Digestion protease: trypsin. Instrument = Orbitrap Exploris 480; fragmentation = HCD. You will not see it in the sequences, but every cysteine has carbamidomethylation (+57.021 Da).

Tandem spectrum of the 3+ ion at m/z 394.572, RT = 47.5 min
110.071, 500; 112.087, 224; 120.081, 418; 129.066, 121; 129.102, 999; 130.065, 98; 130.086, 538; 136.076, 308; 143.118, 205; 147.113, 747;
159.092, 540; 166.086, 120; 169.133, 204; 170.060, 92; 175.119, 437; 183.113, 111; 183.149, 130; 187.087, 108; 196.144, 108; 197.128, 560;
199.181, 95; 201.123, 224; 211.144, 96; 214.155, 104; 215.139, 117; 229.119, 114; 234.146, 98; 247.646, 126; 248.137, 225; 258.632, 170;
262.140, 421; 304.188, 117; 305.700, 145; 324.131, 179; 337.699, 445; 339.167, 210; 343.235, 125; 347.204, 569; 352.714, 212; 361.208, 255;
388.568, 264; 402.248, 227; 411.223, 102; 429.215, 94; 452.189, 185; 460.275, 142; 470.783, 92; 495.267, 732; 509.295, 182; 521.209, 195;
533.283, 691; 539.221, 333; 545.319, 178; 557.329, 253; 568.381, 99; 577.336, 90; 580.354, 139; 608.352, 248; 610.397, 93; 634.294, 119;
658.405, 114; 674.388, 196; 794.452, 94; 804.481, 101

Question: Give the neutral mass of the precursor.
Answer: 1180.694 Da, i.e. (m/z − 1.00728) × 3.

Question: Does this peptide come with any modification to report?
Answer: Modifications to report: none.

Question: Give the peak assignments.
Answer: 147.113 -> y_1 | 262.140 -> y_2 | 361.208 -> y_3 | 460.275 -> y_4 | 557.329 -> y_5 | 470.783 -> y_8²⁺ | 129.102 -> y_1-H2O | 130.086 -> y_1-NH3 | 339.167 -> b_3-NH3 | 495.267 -> b_4-NH3 | 247.646 -> b_4-H2O²⁺ | 248.137 -> b_4-NH3²⁺ | 608.352 -> b_5-NH3 | 304.188 -> b_5-H2O²⁺ | 352.714 -> b_6-H2O²⁺ | 804.481 -> b_7-NH3 | 402.248 -> b_7-H2O²⁺ | 509.295 -> b_9-H2O²⁺ | 214.155 -> a_2 | 388.568 -> p-H2O³⁺ | 411.223 -> PVVD internal | 112.087 -> imm. R-NH3

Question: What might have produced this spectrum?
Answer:
  QINRLPVVDK (99%)
Another precursor seems to contribute: DAHQSLWATR (3+), giving 175.119 -> y_1 | 324.131 -> b_3 | 347.204 -> y_3 | 452.189 -> b_4 | 533.283 -> y_4 | 539.221 -> b_5